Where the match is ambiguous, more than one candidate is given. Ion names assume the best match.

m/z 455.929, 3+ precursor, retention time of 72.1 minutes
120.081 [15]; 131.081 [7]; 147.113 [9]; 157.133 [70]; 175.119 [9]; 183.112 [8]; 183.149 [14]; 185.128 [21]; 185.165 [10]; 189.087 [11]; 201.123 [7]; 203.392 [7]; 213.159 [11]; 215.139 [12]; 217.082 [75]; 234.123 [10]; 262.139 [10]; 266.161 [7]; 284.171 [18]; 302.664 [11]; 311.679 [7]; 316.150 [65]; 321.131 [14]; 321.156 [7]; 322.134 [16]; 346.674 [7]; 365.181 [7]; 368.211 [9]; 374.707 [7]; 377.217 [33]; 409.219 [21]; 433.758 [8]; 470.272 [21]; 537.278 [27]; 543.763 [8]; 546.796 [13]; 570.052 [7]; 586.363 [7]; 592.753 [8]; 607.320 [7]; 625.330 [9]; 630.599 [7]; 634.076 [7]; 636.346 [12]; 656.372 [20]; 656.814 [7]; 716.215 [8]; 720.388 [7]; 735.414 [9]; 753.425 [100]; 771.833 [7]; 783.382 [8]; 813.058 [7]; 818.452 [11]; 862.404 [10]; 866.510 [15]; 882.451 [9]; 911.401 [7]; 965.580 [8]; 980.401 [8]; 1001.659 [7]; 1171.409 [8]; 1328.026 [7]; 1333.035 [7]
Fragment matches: 753.425 [y7]; 157.133 [a2]; 316.150 [int(SEV)]; 377.217 [y7(2+)]; 185.128 [b2]; 470.272 [y4]; 656.372 [y6]; 284.171 [y2]; 866.510 [y8]; 735.414 [y7-H2O]; 368.211 [y7-H2O(2+)]; 147.113 [y1]; 965.580 [y9]; 433.758 [y8(2+)]; 266.161 [y2-H2O]; 607.320 [int(PSVSVH)]
Best candidate: ALSEVLPSVSVHK (near certain, 99%)
Calculated mass: 1364.7664 Da
Matched intensity: 44%
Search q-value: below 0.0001

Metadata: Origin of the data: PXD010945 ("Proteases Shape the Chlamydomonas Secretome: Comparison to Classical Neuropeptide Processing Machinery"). The sample was prepared from Chlamydomonas reinhardtii. Recorded for this sample: material: soluble secretome of mating gametes; extract: SDS-PAGE gel slice, tryptic digest. Proteins were subjected to digestion with trypsin. The mass spectrometer was Orbitrap Fusion.